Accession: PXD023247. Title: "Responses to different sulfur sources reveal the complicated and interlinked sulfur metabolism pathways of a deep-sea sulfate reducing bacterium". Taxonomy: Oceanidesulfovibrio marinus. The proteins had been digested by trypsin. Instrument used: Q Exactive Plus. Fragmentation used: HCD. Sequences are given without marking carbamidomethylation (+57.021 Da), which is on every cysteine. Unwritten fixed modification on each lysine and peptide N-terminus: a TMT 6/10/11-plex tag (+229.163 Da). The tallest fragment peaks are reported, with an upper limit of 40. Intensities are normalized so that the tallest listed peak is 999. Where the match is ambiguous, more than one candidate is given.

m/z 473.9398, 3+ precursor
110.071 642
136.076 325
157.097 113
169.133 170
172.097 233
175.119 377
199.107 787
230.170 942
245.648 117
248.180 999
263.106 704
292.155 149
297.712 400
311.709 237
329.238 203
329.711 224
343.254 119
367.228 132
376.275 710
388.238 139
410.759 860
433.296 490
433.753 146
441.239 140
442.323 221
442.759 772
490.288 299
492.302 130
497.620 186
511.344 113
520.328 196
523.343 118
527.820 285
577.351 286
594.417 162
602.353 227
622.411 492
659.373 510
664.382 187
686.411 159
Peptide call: VICGPSGSGK (99%)
PTMs: only the fixed ones | Calculated monoisotopic mass: 1418.7957 Da | Precursor error: +1.3 ppm | Share of listed intensity explained: 29% | Bonds covered: 9 of 9 | Measured neutral mass: 1418.798 Da | Peptide ends: one end was not made by the enzyme | Residues the ladder does not order: none
Ion assignments: 230.170 is intact tag, 376.275 is y1, 659.373 is b4, 433.296 is y2, 577.351 is y4, 602.353 is b3, 442.323 is b2, 329.238 is b1, 520.328 is y3, 664.382 is y5